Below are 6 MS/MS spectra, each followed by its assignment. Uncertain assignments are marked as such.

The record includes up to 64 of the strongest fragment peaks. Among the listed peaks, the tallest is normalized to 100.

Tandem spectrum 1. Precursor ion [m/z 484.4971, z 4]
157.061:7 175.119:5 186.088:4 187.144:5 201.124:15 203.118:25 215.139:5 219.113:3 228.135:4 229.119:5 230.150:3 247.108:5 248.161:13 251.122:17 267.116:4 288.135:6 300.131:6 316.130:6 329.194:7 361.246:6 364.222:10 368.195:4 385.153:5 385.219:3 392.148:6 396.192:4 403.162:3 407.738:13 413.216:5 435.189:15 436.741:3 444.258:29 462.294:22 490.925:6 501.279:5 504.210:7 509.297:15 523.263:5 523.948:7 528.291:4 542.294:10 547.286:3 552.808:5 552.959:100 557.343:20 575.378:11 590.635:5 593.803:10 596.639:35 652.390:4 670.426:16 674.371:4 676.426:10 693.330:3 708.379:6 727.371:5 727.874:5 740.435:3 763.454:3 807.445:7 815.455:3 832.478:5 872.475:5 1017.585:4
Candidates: unassigned

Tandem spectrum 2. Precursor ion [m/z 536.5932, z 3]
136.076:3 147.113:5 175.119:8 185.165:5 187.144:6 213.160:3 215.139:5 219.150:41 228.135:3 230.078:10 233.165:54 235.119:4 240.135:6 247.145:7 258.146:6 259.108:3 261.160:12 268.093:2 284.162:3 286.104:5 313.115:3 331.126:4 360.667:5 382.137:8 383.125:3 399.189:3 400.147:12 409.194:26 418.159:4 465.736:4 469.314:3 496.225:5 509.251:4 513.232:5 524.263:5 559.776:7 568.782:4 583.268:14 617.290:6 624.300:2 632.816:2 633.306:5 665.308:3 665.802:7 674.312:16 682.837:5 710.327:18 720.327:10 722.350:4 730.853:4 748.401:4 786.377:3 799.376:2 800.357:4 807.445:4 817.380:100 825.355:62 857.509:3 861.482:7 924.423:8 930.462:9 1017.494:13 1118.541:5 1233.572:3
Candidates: {"FINDVEQC[+57.0215]QWIR": "30%", "another sequence or form": "70%"}
Fragment matches: y1 (175.119); y8 (1118.541); y8++ (559.776); y9 (1233.572); y9++ (617.290); y10++ (674.312); y11++ (730.853); b2 (261.160); y10-H2O++ (665.308); y10-NH3++ (665.802); a2 (233.165)

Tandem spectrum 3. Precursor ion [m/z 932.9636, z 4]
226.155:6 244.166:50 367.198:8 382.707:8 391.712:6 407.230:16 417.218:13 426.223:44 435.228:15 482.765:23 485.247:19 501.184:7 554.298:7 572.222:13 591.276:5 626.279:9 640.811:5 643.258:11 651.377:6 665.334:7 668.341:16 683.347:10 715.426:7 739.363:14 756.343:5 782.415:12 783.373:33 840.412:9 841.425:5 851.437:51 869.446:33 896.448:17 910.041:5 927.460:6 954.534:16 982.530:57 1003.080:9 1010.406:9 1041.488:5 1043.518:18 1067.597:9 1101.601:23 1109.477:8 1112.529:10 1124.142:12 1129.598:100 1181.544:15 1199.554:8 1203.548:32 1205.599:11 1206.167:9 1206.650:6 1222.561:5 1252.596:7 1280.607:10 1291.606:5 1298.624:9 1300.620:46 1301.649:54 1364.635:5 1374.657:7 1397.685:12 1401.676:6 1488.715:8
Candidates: no confident match

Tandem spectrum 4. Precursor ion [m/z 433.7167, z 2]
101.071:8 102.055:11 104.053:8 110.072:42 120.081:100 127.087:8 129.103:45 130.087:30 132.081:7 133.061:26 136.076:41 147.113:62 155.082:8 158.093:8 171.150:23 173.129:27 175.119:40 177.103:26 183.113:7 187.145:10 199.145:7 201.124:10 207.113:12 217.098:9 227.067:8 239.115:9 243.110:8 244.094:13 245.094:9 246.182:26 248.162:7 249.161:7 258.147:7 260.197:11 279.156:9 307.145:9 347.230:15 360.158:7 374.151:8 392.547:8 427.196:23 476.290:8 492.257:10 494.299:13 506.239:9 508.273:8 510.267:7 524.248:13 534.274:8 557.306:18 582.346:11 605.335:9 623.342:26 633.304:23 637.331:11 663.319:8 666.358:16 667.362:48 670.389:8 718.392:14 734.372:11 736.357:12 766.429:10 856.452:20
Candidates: {"DQEFTVK": "90%"}
Elemental formula: C38H59N9O14
Bonds covered: 5 of 6
Order taken from the database: D1-Q2
Fragment matches: y1 (147.113); y2 (246.182); y3 (347.230); y4 (494.299); y5 (623.342); b2 (244.094); y1-H2O (129.103); y1-NH3 (130.087); y4-H2O (476.290); y5-H2O (605.335); y6-NH3 (734.372); b2-NH3 (227.067); immonium Q (101.071); immonium E (102.055); immonium F (120.081)

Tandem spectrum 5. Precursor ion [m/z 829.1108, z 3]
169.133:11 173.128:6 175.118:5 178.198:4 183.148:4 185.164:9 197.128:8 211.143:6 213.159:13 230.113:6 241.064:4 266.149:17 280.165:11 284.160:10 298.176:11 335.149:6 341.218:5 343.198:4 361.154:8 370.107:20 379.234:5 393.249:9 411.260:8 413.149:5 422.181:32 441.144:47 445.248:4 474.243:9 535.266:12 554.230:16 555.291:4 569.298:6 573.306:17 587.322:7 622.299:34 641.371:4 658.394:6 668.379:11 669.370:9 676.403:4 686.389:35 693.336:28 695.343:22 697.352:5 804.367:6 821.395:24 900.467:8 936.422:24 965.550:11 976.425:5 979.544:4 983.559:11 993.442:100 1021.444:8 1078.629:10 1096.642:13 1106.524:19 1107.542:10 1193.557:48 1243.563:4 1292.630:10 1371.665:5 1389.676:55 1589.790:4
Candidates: no reliable match

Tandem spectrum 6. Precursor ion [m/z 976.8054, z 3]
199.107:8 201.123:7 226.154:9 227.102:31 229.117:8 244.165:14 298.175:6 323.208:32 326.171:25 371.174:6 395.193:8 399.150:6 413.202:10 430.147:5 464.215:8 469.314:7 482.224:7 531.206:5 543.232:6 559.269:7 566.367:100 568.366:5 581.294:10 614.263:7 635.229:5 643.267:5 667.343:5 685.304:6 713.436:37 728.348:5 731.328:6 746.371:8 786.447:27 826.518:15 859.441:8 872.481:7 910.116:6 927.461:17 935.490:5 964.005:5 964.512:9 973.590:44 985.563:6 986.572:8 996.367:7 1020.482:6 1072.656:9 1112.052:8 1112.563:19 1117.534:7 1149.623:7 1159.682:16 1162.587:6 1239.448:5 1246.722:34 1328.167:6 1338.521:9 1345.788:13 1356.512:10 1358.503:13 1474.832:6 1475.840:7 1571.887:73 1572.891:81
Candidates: unknown

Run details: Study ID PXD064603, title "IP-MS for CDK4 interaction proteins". Source species: Homo sapiens. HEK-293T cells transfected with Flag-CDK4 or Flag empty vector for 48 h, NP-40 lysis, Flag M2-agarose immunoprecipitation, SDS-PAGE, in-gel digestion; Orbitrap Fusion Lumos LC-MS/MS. Sample details: strain: HEK-293T; material: cells; genotype: Flag-CDK4 overexpression; treatment: anti-Flag immunoprecipitation; time: 48 h after transfection; extract: Flag M2-agarose pull-down, SDS-PAGE. Protease for the digest: trypsin. Instrument used: Orbitrap Fusion Lumos. Fragmentation used: HCD.